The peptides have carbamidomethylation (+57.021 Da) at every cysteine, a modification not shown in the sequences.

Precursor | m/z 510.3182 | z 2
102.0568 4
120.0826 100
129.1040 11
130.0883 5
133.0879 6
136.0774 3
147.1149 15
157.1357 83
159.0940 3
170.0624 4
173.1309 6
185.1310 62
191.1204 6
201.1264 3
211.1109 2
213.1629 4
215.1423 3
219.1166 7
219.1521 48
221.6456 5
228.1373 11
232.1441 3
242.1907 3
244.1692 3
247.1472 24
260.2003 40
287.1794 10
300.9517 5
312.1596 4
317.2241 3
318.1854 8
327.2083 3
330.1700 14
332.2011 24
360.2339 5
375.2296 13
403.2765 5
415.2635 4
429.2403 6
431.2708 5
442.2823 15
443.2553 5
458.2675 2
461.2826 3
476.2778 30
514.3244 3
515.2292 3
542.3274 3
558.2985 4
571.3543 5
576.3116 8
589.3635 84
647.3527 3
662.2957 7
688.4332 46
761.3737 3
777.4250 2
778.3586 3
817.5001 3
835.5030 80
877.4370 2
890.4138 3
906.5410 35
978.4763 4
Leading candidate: LAFVLTDLK
How sure: secure, 99%
Mods: none
Formula: C49H82N10O13
Theoretical neutral mass: 1018.6063 Da
Intensity explained: 85%
Backbone bonds with an ion: 8 of 8
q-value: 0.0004
Explained peaks: 120.0826 (imm(F)) | 129.1040 (y(1)-H2O) | 130.0883 (y(1)-NH3) | 147.1149 (y(1)) | 157.1357 (a(2)) | 185.1310 (b(2)) | 191.1204 (int AF-CO) | 213.1629 (int VL) | 215.1423 (int LT) | 219.1166 (int AF) | 219.1521 (int FV-CO) | 242.1907 (y(2)-H2O) | 247.1472 (int FV) | 260.2003 (y(2)) | 312.1596 (int LTD-H2O) | 318.1854 (int AFV) | 330.1700 (int LTD) | 332.2011 (b(3)) | 360.2339 (int FVL) | 375.2296 (y(3)) | 403.2765 (a(4)) | 429.2403 (int VLTD) | 431.2708 (b(4)) | 443.2553 (int LTDL) | 458.2675 (y(4)-H2O) | 461.2826 (int FVLT) | 476.2778 (y(4)) | 571.3543 (y(5)-H2O) | 589.3635 (y(5)) | 688.4332 (y(6)) | 817.5001 (y(7)-H2O) | 835.5030 (y(7)) | 906.5410 (y(8))

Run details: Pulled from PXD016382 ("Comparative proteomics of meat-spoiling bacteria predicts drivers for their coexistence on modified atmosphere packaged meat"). Conditions of this sample: material: bacterial cells; medium: meat simulation medium; time: exponential growth phase. Protease used: trypsin. The instrument was Q Exactive HF-X, and the fragmentation method was HCD.